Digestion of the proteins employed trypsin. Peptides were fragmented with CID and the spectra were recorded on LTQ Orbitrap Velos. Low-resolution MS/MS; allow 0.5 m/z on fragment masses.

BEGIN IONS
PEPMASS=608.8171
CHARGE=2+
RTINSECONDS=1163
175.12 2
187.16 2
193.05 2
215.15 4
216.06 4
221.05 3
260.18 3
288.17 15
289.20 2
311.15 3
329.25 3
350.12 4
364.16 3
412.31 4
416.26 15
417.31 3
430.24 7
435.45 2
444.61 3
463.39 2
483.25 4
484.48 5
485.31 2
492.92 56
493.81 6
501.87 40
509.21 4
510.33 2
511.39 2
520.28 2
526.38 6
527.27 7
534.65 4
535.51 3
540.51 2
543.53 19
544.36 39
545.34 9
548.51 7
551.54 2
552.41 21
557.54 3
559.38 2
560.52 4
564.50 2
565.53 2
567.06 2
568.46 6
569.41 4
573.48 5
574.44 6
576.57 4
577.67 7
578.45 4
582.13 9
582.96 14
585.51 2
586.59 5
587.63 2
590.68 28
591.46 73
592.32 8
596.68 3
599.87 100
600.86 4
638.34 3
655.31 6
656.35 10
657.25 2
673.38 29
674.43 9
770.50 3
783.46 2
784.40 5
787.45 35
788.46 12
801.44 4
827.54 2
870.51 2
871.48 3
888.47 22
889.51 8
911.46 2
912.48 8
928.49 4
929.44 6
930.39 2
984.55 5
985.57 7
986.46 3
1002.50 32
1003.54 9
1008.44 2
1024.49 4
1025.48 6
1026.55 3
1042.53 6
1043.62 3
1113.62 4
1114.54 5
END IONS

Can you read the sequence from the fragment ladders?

At charge 2+, a precursor m/z of 608.8171 gives a neutral mass of 1215.620 Da.

y ions read from the C-terminal end; the starting point is water plus a proton (19.018):
y1 175.12: +156.10 = R
y2 288.17: +113.05 = L/I
y3 416.26: +128.09 = K/Q
y4 544.36: +128.10 = K/Q
y5 673.38: +129.02 = E
y6 787.45: +114.07 = N
y7 888.47: +101.02 = T
y8 1002.50: +114.03 = N
What remains between the final y ion and the whole peptide (MH+)? 214.13 = tentatively D + V, or L/I + T, order unknown

Reading from the N-terminal end, the b series starts at a proton (1.007):
b2 215.15: +214.14 = tentatively D + V, or L/I + T, order unknown
b3 329.25: +114.10 = N
b4 430.24: +100.99 = T
b? 801.44: +371.20 = an unread stretch
b? 929.44: +128.00 = K/Q
b? 1042.53: +113.09 = L/I
Last b -> MH+ - H2O (whole peptide): 156.09 = R

Together the steps give [gap 214.14]NTNE(K/Q)(K/Q)LR, with each open stretch written as its mass. Leu and Ile weigh the same, so both are written L.

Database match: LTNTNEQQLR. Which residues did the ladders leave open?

214.14 Da is LT, whose residues add up to 214.132.
Whole peptide: calculated 1215.621 Da, measured 1215.620.

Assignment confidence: 0.99
Marked peaks: 175.12 is y(1) | 187.16 is a(2) | 215.15 is b(2) | 288.17 is y(2) | 311.15 is b(3)-H2O | 329.25 is b(3) | 412.31 is b(4)-H2O | 416.26 is y(3) | 417.31 is y(3) isotope | 430.24 is b(4) | 492.92 is y(8)-H2O 2+ | 501.87 is y(8) 2+ | 543.53 is y(9)-H2O 2+ | 544.36 is y(4) | 545.34 is y(4) isotope | 552.41 is y(9) 2+ | 599.87 is precursor-H2O 2+ | 656.35 is y(5)-NH3 or b(6)-NH3 | 673.38 is y(5) | 674.43 is y(5) isotope | 783.46 is b(7)-H2O | 784.40 is b(7)-NH3 | 787.45 is y(6) | 788.46 is y(6) isotope | 801.44 is b(7) | 870.51 is y(7)-H2O | 871.48 is y(7)-NH3 | 888.47 is y(7) | 889.51 is y(7) isotope | 911.46 is b(8)-H2O | 912.48 is b(8)-NH3 | 929.44 is b(8) | 930.39 is b(8) isotope | 984.55 is y(8)-H2O | 1002.50 is y(8) | 1003.54 is y(8) isotope | 1024.49 is b(9)-H2O | 1025.48 is b(9)-NH3 | 1026.55 is b(9)-NH3 isotope | 1042.53 is b(9) | 1043.62 is b(9) isotope